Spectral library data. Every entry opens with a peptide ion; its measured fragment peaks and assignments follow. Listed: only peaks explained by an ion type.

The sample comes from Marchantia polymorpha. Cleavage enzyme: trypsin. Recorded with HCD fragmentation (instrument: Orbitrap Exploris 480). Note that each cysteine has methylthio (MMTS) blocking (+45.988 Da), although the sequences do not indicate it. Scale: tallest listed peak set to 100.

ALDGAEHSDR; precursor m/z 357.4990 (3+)
145.061 9 internal-DG-CO
157.133 100 a2
158.093 10 y1-NH3
173.055 47 internal-DG
175.119 54 y1
185.129 14 b2
244.092 20 internal-DGA
257.621 44 y4++
267.109 11 internal-EH
290.146 15 y2
322.143 14 y5++
339.168 20 b4-H2O
377.177 49 y3
386.172 31 y7++
434.681 19 y8-H2O++
435.177 9 y8-NH3++
443.684 37 y8++
514.235 69 y4
643.279 33 y5
714.320 9 y6
771.339 10 y7
Reliability: secure